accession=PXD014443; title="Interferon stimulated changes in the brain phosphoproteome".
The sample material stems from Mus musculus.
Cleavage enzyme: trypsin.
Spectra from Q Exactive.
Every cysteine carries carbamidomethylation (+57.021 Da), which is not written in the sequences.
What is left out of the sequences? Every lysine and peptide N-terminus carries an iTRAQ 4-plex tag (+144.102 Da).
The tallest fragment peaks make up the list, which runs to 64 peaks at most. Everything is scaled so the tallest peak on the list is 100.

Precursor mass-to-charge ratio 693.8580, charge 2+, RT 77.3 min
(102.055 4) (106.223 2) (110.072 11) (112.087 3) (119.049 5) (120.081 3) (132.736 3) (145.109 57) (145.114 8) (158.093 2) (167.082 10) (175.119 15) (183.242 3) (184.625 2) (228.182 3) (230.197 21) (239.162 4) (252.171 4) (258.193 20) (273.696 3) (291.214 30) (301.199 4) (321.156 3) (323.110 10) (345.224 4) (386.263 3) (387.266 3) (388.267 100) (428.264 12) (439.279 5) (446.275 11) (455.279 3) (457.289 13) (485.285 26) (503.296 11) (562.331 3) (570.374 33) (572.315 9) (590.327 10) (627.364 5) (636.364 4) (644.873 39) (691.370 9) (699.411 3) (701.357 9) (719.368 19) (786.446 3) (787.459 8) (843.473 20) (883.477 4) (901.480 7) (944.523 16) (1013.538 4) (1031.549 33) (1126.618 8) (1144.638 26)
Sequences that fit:
1. LSTGSELS(ph)PK	high
Mods: phosphorylation on S8; Formula: C51[13C]6H100N13[15N]2O22P; Cleavages seen: 8 of 9; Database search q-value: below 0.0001; Source protein: MAP7 domain-containing protein 1 (Map7d1, A2AJI0); Protein positions: 453-462
Interpreted peaks: E immonium = 102.055, whole tag = 145.109, a_1 = 230.197, b_1 = 258.193, y_1 = 291.214, b_2 = 345.224, y_2 = 388.267, b_3-18 = 428.264, b_3 = 446.275, y_3-98 = 457.289, b_4-18 = 485.285, b_4 = 503.296, a_5 = 562.331, y_4-98 = 570.374, b_5-18 = 572.315, b_5 = 590.327, p-98^2 = 644.873, a_6 = 691.370, y_5-98 = 699.411, b_6-18 = 701.357, b_6 = 719.368, y_6-98 = 786.446, y_7-98 = 843.473, b_8-98 = 901.480, y_8-98 = 944.523, y_9-98 = 1031.549